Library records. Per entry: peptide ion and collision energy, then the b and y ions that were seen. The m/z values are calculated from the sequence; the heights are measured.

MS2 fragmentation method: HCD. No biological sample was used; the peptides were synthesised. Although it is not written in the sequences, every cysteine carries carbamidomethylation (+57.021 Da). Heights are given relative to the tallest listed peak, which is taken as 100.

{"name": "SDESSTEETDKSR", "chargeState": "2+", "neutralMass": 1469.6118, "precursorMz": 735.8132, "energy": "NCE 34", "ms2": [[175.119,17,"y1"],[203.066,28,"b2"],[262.151,5,"y2"],[332.109,12,"b3"],[390.246,18,"y3"],[526.746,4,"y9++"],[570.262,7,"y10++"],[606.321,13,"y5"],[634.784,8,"y11++"],[692.297,5,"y12++"],[735.363,100,"y6"],[864.406,21,"y7"],[965.453,20,"y8"],[1052.485,28,"y9"],[1139.517,20,"y10"]]}

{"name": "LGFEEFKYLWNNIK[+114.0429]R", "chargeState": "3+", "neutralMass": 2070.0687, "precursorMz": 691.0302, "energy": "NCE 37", "ms2": [[171.113,22,"b2"],[175.119,57,"y1"],[318.181,12,"b3"],[417.257,41,"y2"],[530.341,22,"y3"],[644.384,37,"y4"],[674.878,9,"y9++"],[758.427,84,"y5"],[944.506,100,"y6"],[979.500,18,"y14++"],[1014.493,20,"b8"],[1057.590,82,"y7"],[1220.653,89,"y8"],[1348.748,24,"y9"]]}

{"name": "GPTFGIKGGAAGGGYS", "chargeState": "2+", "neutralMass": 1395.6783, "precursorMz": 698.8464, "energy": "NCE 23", "ms2": [[155.081,10,"b2"],[256.129,30,"b3"],[269.113,60,"y2"],[326.135,10,"y3"],[383.156,10,"y4"],[403.198,15,"b4"],[440.178,25,"y5"],[460.219,10,"b5"],[511.215,20,"y6"],[536.283,10,"b13++"],[564.793,40,"b14++"],[573.303,35,"b6"],[646.325,80,"b15++"],[670.336,20,"y15++"],[696.295,20,"y9"],[701.398,15,"b7"],[815.441,5,"b9"],[824.390,35,"y10"],[886.478,25,"b10"],[937.474,15,"y11"],[957.515,40,"b11"],[994.495,50,"y12"],[1014.537,20,"b12"],[1071.558,25,"b13"],[1128.580,100,"b14"],[1141.564,25,"y13"],[1242.611,15,"y14"]]}

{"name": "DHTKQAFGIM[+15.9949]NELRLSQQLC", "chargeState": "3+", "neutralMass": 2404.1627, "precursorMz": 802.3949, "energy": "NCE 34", "ms2": [[179.048,100,"y1"],[253.093,37,"b2"],[292.133,22,"y2"],[354.141,14,"b3"],[414.704,1,"b7++"],[420.191,2,"y3"],[443.214,2,"b8++"],[482.236,4,"b4"],[499.756,2,"b9++"],[573.274,2,"b10++"],[610.294,6,"b5"],[681.331,6,"b6"],[694.817,2,"b12++"],[828.400,5,"b7"],[829.409,9,"b14++"],[885.421,3,"b8"],[885.951,2,"b15++"],[904.467,1,"y7"],[929.467,4,"b16++"],[993.497,5,"b17++"],[998.505,3,"b9"],[1017.551,3,"y8"],[1026.522,3,"y17++"],[1057.526,6,"b18++"],[1260.636,1,"y10"]]}

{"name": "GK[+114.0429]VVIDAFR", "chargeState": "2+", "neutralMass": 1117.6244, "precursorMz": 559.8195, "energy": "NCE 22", "ms2": [[175.119,5,"y1"],[300.167,52,"b2"],[322.187,5,"y2"],[393.224,11,"y3"],[399.235,56,"b3"],[498.303,28,"b4"],[508.251,27,"y4"],[531.309,16,"y8++"],[611.388,21,"b5"],[621.336,43,"y5"],[720.404,89,"y6"],[726.414,8,"b6"],[797.452,5,"b7"],[819.472,100,"y7"],[944.520,4,"b8"]]}

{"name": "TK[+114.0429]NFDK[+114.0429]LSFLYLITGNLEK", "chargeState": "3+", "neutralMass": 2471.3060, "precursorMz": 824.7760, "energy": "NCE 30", "ms2": [[147.113,12,"y1"],[276.155,6,"y2"],[344.193,26,"b2"],[389.239,6,"y3"],[458.236,10,"b3"],[481.738,3,"b6++"],[503.282,6,"y4"],[538.280,5,"b7++"],[560.304,41,"y5"],[581.796,7,"b8++"],[605.304,7,"b4"],[655.330,16,"b9++"],[661.352,77,"y6"],[711.872,17,"b10++"],[720.331,14,"b5"],[774.436,100,"y7"],[793.404,22,"b11++"],[849.946,10,"b12++"],[887.520,70,"y8"],[906.488,6,"b13++"],[962.469,16,"b6"],[1050.583,92,"y9"],[1075.553,18,"b7"],[1162.585,9,"b8"],[1163.667,27,"y10"],[1309.654,7,"b9"],[1310.735,14,"y11"],[1397.767,11,"y12"],[1422.738,6,"b10"]]}

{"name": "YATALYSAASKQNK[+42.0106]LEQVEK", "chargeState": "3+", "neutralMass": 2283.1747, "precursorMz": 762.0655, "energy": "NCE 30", "ms2": [[147.113,23,"y1"],[235.108,60,"b2"],[276.155,25,"y2"],[336.155,28,"b3"],[375.224,20,"y3"],[407.193,12,"b4"],[503.282,21,"y4"],[520.277,14,"b5"],[632.325,24,"y5"],[643.359,4,"y10++"],[686.875,19,"y11++"],[722.394,21,"y12++"],[745.409,23,"y6"],[757.912,29,"y13++"],[801.428,76,"y14++"],[882.960,100,"y15++"],[915.515,10,"y7"],[939.502,59,"y16++"],[955.486,4,"b17++"],[975.021,28,"y17++"],[1025.544,45,"y18++"],[1029.557,11,"y8"],[1061.063,14,"y19++"],[1157.616,13,"y9"],[1285.711,5,"y10"],[1372.743,10,"y11"],[1443.780,4,"y12"]]}

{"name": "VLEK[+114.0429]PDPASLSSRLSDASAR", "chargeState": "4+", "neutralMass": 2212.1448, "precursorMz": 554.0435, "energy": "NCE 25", "ms2": [[175.119,1,"y1"],[213.160,21,"b2"],[342.202,3,"b3"],[388.211,1,"y11+++"],[398.714,5,"b6++"],[404.225,5,"y4"],[417.221,2,"y12+++"],[447.240,3,"b7++"],[473.251,37,"y14+++"],[481.754,7,"y9++"],[482.759,9,"b8++"],[519.252,1,"y5"],[525.270,41,"y10++"],[526.275,5,"b9++"],[543.945,13,"y16+++"],[581.812,21,"y11++"],[582.817,4,"b10++"],[584.340,10,"b4"],[606.284,1,"y6"],[624.657,11,"y17+++"],[625.328,100,"y12++"],[626.333,16,"b11++"],[656.673,2,"b18+++"],[660.847,16,"y13++"],[667.671,22,"y18+++"],[705.366,18,"y19+++"],[709.373,38,"y14++"],[766.887,3,"y15++"],[796.420,12,"b6"],[815.413,31,"y16++"],[964.510,4,"b8"],[1051.542,2,"b9"]]}

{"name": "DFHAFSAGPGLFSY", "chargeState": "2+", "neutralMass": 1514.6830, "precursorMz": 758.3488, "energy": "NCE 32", "ms2": [[182.081,49,"y1"],[269.113,100,"y2"],[400.162,31,"b3"],[416.182,18,"y3"],[417.182,5,"b8++"],[465.709,8,"b9++"],[471.199,42,"b4"],[494.220,50,"b10++"],[550.762,18,"b11++"],[618.267,43,"b5"],[624.296,4,"b12++"],[667.812,6,"b13++"],[683.340,15,"y6"],[705.299,18,"b6"],[740.361,13,"y7"],[776.336,26,"b7"],[833.358,51,"b8"],[987.432,86,"b10"],[1100.516,66,"b11"],[1247.584,18,"b12"]]}